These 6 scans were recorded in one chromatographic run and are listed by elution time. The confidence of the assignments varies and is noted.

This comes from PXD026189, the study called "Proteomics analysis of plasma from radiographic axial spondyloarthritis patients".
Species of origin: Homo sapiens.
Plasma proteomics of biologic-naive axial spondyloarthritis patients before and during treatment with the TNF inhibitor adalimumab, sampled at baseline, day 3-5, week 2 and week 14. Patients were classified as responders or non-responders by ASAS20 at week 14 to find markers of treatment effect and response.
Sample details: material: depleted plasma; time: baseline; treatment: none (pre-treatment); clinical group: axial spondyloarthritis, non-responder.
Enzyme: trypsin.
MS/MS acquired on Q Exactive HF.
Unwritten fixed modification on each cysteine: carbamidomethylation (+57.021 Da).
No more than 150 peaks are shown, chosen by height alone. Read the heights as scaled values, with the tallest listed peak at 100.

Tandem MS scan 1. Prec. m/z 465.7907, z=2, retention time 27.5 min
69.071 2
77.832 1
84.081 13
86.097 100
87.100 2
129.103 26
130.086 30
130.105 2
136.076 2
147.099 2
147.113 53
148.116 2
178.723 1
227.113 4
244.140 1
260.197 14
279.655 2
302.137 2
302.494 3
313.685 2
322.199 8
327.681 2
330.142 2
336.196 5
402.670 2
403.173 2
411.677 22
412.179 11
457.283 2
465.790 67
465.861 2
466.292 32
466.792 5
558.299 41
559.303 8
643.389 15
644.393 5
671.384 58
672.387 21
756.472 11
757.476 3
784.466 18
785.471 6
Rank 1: SRLSNLIK
Probability: 0.65
Observed mass: 929.567 Da
Fragment ions: imm(K-NH3) = 84.081; imm(L/I) = 86.097; imm(L/I) isotope = 87.100; y1-H2O = 129.103; y1-NH3 = 130.086; y1-H2O isotope = 130.105; y1 = 147.113; y1 isotope = 148.116; b2-NH3 = 227.113; b2 = 244.140; y2 = 260.197; b5++ = 279.655; b6-NH3++ = 327.681; b6++ = 336.196; prec++ = 465.790; prec++ isotope = 466.292; prec++ 2nd isotope = 466.792; b5 = 558.299; b5 isotope = 559.303; a6 = 643.389; a6 isotope = 644.393; b6 = 671.384; b6 isotope = 672.387; a7 = 756.472; a7 isotope = 757.476; b7 = 784.466; b7 isotope = 785.471

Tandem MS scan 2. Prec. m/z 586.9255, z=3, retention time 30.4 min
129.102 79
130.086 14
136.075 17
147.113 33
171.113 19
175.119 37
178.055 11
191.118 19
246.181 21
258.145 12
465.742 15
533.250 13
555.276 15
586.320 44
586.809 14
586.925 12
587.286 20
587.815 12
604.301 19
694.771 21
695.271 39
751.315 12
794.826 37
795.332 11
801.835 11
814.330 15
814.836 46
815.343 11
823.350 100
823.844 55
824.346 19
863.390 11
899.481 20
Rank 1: LGSLGAACEQTQTEGAK, carrying a calcium ion in place of two protons (+37.947 Da) at an undetermined site
Probability: 0.40
Observed mass: 1757.755 Da
Fragment ions: y1-H2O = 129.102; y1-NH3 = 130.086; y1 = 147.113; b2 = 171.113; b3 = 258.145; prec+++ = 586.925; y13++ = 694.771; y14++ = 751.315; y15++ = 794.826; y15++ isotope = 795.332; y16-H2O++ = 814.330; y16-NH3++ = 814.836; y16-NH3++ isotope = 815.343; y16++ = 823.350; y16++ isotope = 823.844; y16++ 2nd isotope = 824.346

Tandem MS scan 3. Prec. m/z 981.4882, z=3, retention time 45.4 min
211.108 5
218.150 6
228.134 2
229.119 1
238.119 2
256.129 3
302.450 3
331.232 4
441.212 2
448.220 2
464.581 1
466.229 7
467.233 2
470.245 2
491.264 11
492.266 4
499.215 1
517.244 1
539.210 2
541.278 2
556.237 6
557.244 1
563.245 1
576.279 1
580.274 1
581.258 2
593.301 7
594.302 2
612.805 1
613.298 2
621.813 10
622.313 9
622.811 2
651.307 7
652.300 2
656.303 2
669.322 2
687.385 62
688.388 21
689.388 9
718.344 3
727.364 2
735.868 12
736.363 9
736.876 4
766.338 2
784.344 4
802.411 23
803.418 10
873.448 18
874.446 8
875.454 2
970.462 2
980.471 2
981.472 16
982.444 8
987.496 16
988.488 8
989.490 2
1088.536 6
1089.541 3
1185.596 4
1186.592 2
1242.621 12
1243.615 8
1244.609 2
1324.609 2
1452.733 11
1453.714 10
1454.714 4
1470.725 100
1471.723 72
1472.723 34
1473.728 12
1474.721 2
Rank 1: no reliable match
Observed mass: 2941.443 Da

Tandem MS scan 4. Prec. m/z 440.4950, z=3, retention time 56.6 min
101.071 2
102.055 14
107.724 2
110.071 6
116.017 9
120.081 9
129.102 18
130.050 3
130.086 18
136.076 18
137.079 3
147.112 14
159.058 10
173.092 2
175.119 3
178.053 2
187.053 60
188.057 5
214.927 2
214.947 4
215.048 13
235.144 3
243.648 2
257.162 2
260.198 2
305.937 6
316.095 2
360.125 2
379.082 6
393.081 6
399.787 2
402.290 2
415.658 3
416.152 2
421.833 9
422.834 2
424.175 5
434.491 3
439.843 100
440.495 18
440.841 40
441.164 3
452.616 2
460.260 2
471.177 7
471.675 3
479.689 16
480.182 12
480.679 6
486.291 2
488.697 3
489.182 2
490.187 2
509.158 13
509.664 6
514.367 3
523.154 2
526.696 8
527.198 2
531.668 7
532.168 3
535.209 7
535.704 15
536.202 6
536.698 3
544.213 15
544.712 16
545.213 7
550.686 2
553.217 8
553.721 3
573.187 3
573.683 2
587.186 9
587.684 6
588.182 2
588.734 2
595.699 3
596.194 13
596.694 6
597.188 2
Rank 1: no confident match
Observed mass: 1318.463 Da

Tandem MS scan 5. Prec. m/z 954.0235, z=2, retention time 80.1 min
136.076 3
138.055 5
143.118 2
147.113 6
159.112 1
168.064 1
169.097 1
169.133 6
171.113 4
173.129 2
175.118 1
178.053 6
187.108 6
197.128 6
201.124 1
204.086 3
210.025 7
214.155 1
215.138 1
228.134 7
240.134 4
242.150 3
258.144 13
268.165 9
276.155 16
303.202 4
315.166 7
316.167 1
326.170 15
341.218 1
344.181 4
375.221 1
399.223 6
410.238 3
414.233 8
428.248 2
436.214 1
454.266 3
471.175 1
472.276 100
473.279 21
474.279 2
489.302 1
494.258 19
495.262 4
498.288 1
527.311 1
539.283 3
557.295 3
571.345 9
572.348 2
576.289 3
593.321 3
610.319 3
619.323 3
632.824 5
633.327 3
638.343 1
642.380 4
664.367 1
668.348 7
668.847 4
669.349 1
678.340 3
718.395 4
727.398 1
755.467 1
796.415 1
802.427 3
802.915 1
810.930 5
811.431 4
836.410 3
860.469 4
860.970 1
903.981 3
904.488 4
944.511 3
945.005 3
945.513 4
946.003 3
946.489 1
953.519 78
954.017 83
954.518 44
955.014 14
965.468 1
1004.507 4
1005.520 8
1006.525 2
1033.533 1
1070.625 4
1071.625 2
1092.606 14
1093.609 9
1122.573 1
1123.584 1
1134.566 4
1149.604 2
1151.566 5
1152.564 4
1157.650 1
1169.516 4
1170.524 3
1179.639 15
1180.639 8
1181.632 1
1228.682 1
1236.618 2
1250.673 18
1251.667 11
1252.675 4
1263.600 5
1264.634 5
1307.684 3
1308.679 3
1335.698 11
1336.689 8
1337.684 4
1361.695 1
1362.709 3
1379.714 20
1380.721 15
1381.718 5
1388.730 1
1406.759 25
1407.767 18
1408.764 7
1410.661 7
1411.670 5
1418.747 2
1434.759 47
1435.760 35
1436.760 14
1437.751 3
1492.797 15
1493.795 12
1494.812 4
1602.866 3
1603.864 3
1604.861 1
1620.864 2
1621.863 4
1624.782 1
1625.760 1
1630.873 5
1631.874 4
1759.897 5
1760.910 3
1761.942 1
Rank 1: not identified
Observed mass: 1906.032 Da

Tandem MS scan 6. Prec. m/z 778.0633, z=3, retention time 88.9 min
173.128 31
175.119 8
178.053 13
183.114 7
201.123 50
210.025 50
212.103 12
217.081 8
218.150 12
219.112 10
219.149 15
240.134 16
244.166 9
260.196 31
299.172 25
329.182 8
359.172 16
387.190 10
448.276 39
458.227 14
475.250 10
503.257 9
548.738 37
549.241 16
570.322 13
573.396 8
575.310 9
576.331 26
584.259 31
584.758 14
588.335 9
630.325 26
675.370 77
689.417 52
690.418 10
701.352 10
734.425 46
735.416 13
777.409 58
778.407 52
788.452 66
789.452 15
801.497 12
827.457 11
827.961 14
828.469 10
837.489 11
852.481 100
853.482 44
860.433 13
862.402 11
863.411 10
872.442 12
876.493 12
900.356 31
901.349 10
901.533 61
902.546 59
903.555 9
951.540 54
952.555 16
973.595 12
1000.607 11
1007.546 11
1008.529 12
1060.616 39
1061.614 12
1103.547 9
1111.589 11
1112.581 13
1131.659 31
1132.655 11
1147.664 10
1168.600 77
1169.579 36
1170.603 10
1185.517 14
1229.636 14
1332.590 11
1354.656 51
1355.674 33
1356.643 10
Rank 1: N[Ammonia-loss]NNEKDMALTAFVLISLQEAK
Probability: 0.10
Close rivals: NN[Ammonia-loss]NEKDMALTAFVLISLQEAK (confidence 0.10); NNN[Ammonia-loss]EKDMALTAFVLISLQEAK (confidence 0.10)
These differ only in where the modification sits.
Observed mass: 2331.168 Da
Fragment ions for the leading candidate: y2-NH3 = 201.123; y2 = 218.150; y3-H2O = 329.182; y4-NH3 = 458.227; y4 = 475.250; b10-H2O++ = 548.738; b10-H2O++ isotope = 549.241; y5-H2O = 570.322; b11-H2O++ = 584.259; b11-H2O++ isotope = 584.758; y5 = 588.335; y6 = 675.370; y7 = 788.452; y7 isotope = 789.452; b8 = 900.356; y8 = 901.533; y9 = 1000.607; y10 = 1147.664; b11 = 1185.517; b12 = 1332.590